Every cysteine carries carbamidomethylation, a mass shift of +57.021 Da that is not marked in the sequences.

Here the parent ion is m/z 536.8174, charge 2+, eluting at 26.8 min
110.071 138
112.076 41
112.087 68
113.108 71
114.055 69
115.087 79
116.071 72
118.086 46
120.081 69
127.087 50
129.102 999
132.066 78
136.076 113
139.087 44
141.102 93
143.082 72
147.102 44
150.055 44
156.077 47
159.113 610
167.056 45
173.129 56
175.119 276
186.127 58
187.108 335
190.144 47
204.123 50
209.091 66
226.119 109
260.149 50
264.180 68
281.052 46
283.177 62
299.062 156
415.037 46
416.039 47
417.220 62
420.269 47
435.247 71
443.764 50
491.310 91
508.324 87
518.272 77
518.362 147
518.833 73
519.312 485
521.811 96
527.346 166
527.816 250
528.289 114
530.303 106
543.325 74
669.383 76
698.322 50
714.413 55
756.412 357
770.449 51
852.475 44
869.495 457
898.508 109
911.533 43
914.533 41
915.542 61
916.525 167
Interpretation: SVLSRINQR (0.99)
Chemical formula: C44H81N17O14 | Precursor error: +5.0 ppm | Matched intensity: 34% | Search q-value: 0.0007 | Protein: A-kinase anchor protein 8-like (AKAP8L, Q9ULX6) | Residues the ladder does not order: S1-V2, L3-R5
Peak identities: 175.119 = y1 | 417.220 = y3 | 530.303 = y4 | 443.764 = y7^2 | 187.108 = b2 | 543.325 = b5 | 770.449 = b7 | 898.508 = b8 | 669.383 = y5-NH3 | 756.412 = y6-NH3 | 869.495 = y7-NH3 | 435.247 = y7-NH3^2 | 159.113 = a2 | 112.087 = immonium R-NH3

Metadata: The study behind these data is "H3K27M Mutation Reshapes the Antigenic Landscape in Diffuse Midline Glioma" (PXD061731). The sample originates from Homo sapiens. Experimental condition: strain: BT245; material: cells; genotype: H3K27M knockout (mutant H3F3A allele disrupted); health: diffuse midline glioma, H3K27-altered; treatment: untreated; medium: tumour stem medium; extract: HLA class I immunoprecipitation (W6/32). Peptides analyzed as is, no protease digest. Spectra were recorded on Orbitrap Exploris 480 using HCD fragmentation.